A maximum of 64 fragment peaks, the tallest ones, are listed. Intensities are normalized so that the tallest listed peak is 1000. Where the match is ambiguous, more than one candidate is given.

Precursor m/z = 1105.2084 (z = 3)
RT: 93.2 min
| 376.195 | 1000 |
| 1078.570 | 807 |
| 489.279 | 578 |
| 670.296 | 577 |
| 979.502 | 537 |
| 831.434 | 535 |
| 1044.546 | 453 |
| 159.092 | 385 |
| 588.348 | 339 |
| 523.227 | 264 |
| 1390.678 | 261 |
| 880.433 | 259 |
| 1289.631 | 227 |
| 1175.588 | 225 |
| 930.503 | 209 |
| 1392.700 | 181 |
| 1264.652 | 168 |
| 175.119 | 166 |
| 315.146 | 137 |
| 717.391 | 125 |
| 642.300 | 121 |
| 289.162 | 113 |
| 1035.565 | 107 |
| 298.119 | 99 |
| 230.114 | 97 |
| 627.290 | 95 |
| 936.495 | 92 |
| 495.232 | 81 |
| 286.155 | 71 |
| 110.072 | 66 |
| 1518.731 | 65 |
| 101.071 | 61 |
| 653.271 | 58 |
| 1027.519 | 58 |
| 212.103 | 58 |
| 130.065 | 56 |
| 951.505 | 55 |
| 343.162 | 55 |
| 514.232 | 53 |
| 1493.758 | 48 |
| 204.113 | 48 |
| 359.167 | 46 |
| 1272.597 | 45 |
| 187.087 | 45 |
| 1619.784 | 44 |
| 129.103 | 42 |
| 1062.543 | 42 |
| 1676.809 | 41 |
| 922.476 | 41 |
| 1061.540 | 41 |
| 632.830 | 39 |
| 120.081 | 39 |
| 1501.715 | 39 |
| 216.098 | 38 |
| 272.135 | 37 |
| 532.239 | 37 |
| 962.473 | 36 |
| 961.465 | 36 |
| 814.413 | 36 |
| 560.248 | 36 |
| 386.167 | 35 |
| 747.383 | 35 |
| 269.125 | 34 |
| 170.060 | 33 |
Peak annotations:
175.119	y1 +R
289.162	y2 +N
376.195	y3 +S
489.279	y4 +I
588.348	y5 +V
717.391	y6 +E
831.434	y7 +N
930.503	y8 +V
1044.546	y9 +N
1175.588	y10 +M
1289.631	y11 +N
1390.678	y12 +T
1518.731	y13 +Q
1619.784	y14 +T
1676.809	y15 +G
961.465	y18^2+ +TGS
386.167	b3 +[Carbamyl]-LND
523.227	b4 +H
670.296	b5 +F
880.433	b7 +PL
979.502	b8 +V
1078.570	b9 +V
1264.652	b10 +W
632.830	b10^2+
1392.700	b11 +Q
1493.758	b12 +T
747.383	b12^2+
962.473	b17^2+
272.135	y2-NH3
359.167	y3-NH3
814.413	y7-NH3
1027.519	y9-NH3
1272.597	y11-NH3
1501.715	y13-NH3
653.271	b5-NH3
1061.540	b9-NH3
129.103	a1
495.232	a4
642.300	a5
951.505	a8
212.103	internal QT-H2O
216.098	internal TN
230.114	internal QT
286.155	internal VW
315.146	internal WQ
343.162	internal VNE
101.071	imm. Q
110.072	imm. H
120.081	imm. F
159.092	imm. W
1062.543	b9-NH3 iso1
Putative peptide: [Carbamyl]-LNDHFPLVVWQTGSGTQTNMNVNEVISNR
Estimated probability: 99%
PTMs: carbamylation on the N-terminus | Molecular formula: C142H221N43O47S | Monoisotopic mass: 3312.5946 Da | Precursor mass error: +2.7 ppm | Intensity explained: 92% | Cleavages seen: 24 of 28 | Protein match: Fumarate hydratase, mitochondrial (FH, P07954) | Residues: 132-160

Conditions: Species of origin: Homo sapiens. The sample: material: saliva; clinical group: healthy; fraction: 1. Proteins were proteolysed with trypsin. Fragmented using HCD.